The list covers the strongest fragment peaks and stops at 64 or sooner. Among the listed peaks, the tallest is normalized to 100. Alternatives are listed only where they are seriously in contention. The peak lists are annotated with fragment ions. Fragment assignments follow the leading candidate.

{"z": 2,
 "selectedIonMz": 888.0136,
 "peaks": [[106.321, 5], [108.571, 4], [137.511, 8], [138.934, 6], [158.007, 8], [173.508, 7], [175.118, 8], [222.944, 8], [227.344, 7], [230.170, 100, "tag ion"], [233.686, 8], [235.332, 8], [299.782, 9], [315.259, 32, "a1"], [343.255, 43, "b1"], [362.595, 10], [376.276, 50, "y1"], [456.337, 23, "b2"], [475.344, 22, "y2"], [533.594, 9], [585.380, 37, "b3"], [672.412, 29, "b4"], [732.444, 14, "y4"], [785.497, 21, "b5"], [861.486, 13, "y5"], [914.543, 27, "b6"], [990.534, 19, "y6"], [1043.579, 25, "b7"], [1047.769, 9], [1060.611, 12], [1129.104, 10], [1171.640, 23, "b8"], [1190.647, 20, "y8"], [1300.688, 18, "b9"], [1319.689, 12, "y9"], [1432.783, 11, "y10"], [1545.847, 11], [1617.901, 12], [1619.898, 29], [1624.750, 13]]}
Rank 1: (+229.16)-LLESLEEQEVK(+229.16) 99%
Chemical formula: C73[13C]8H137N15[15N]2O26
Calculated monoisotopic mass: 1774.0130 Da
Precursor error: -0.2 ppm
Neutral mass: 1774.013 Da
Order not shown by the fragments: none

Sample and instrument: Species: Canis lupus familiaris. The sample: strain: MDCK-II. Enzymatic digestion was performed using trypsin. Data were collected on Orbitrap Fusion Lumos.